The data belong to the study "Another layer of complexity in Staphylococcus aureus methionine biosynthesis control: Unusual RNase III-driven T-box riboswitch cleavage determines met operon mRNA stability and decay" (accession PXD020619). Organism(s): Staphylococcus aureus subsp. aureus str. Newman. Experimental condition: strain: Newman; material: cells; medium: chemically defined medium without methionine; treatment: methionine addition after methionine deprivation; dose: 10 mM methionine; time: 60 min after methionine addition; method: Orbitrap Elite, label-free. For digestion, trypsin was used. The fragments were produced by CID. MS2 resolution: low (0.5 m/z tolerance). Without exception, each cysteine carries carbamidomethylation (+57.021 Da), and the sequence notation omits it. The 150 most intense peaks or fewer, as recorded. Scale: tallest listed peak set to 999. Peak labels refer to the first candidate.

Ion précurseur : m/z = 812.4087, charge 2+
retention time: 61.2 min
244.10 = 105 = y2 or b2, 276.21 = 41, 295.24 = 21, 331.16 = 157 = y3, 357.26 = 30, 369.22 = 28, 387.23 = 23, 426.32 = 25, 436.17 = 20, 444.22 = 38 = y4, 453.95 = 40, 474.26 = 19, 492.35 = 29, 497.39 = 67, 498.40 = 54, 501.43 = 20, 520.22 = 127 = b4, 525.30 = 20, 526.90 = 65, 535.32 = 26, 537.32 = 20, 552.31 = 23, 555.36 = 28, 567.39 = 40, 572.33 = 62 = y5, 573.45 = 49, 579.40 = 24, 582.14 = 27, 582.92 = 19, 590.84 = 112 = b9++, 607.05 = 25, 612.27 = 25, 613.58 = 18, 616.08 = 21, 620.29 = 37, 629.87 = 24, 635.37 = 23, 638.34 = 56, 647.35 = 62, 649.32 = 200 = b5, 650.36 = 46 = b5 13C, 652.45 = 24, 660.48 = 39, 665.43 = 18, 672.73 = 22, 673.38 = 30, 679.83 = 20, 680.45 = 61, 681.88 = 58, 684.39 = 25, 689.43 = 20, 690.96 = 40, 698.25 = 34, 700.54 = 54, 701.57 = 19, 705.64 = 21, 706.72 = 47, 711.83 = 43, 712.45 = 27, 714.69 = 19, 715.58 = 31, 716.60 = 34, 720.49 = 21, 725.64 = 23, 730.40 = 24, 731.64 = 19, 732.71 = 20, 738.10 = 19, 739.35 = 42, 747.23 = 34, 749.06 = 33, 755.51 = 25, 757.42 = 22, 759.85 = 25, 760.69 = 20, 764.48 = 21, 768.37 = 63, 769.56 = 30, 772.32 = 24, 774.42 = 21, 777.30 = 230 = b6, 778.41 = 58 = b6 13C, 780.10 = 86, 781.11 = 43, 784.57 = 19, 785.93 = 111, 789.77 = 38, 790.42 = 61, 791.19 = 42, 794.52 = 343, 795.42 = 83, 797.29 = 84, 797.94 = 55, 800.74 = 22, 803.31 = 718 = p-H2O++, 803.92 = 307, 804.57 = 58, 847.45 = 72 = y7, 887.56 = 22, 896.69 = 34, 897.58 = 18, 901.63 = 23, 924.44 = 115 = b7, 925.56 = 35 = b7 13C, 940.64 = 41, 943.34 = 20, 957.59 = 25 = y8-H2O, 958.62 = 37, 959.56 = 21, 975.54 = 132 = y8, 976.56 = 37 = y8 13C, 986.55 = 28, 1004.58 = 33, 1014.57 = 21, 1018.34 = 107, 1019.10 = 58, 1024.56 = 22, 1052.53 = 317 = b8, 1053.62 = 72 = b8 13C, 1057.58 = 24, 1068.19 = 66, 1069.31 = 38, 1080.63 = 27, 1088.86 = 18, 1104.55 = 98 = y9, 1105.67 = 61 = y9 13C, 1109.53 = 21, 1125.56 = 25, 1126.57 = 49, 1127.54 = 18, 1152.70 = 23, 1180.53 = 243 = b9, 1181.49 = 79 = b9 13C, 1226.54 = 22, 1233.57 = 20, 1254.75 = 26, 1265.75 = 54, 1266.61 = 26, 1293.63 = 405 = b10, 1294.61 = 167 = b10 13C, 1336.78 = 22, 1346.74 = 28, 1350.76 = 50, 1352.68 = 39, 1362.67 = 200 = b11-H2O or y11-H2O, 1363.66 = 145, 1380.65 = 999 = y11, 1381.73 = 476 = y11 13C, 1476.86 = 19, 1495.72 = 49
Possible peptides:
  SRFEEQFQQLSPK (prob. 98%)
Mods: none
Elemental formula: C72H110N20O23
Bonds covered: 8 of 12
Species: Staphylococcus aureus
Measured neutral mass: 1622.803 Da
Order taken from the database: S1-R2, F3-E4, S11-K13